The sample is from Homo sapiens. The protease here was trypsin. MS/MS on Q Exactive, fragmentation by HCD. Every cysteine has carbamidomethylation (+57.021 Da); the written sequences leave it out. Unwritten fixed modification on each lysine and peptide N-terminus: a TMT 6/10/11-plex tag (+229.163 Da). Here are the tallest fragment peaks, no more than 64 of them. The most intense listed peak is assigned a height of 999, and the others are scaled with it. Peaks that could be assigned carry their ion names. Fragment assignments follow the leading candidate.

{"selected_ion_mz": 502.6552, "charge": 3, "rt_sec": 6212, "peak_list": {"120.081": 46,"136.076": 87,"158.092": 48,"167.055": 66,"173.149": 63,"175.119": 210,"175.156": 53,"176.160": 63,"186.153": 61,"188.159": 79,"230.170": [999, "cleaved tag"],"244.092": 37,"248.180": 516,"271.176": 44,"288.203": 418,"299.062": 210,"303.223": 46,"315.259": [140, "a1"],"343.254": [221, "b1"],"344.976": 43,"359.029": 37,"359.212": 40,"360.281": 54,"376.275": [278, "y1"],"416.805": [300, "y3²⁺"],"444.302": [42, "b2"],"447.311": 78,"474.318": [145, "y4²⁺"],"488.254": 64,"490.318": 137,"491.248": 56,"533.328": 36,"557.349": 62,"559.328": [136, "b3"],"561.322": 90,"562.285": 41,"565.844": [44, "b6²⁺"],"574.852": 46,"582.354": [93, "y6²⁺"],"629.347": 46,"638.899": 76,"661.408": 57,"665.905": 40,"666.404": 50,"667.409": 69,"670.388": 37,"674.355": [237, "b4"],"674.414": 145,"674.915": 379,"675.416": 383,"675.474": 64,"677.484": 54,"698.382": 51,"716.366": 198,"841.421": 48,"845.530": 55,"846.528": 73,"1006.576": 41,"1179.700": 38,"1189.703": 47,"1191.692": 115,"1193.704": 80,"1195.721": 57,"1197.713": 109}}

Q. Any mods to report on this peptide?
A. No.

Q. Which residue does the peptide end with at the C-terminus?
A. K = lysine.

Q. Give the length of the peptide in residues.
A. Residue count: 7.

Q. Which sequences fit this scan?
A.
#1 LTDDVKK: very likely, 95%

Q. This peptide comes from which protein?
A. Splicing factor 3B subunit 2 (SF3B2, Q13435), residues 395 to 401.

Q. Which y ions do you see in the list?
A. y1, y3, y4 and y6.

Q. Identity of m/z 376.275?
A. m/z 376.275, ion y1, the last residue (K), charge 1+.

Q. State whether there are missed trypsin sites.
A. Yes: after K6 (1 in all).